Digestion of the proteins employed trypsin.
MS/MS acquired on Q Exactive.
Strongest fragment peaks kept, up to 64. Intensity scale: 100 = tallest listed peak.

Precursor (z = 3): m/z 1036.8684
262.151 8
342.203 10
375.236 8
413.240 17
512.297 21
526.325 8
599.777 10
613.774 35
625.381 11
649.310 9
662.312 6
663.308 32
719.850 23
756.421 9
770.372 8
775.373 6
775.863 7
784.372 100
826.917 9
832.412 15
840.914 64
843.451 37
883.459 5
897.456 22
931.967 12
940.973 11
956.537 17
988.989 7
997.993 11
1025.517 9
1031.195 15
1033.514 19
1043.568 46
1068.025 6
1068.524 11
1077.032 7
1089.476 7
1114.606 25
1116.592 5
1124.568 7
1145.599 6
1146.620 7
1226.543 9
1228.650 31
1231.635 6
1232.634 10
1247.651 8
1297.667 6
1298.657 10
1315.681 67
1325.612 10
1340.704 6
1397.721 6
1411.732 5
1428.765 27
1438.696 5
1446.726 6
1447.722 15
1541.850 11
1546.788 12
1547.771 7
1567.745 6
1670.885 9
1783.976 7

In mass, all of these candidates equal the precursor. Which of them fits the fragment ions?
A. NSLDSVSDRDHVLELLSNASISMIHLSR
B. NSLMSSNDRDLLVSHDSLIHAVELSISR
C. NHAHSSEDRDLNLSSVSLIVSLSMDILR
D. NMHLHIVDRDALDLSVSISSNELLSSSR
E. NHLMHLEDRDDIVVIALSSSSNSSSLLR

Answer: A (NSLDSVSDRDHVLELLSNASISMIHLSR).

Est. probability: 99%
Labelled peaks: [(784.37, "b14++"), (1315.68, "y12+"), (840.91, "b15++"), (1043.57, "y9+"), (843.45, "y7+"), (613.77, "b11++"), (663.31, "b12++"), (1228.65, "y11+"), (1428.77, "y13+"), (1114.61, "y10+"), (719.85, "b13++"), (897.46, "b16++"), (512.30, "y4+"), (1033.51, "b19++"), (956.54, "y8+"), (1031.20, "p-NH3+++"), (931.97, "b17-H2O++"), (1541.85, "y14+"), (940.97, "b17++"), (997.99, "b18++"), (625.38, "y5+"), (1068.52, "b20-NH3++"), (1325.61, "b12+"), (342.20, "internal VLE"), (1298.66, "y12-NH3+"), (756.42, "y6+"), (1226.54, "b11+"), (1670.89, "y15+"), (375.24, "y3+"), (262.15, "y2+"), (775.86, "b14-NH3++"), (1089.48, "b10+"), (1124.57, "b21-H2O++"), (988.99, "b18-H2O++"), (1783.98, "y16+"), (1077.03, "b20++"), (1567.75, "b14+"), (1068.03, "b20-H2O++"), (775.37, "b14-H2O++"), (1297.67, "y12-H2O+"), (1397.72, "y25++"), (1411.73, "y13-NH3+"), (1438.70, "b13+")]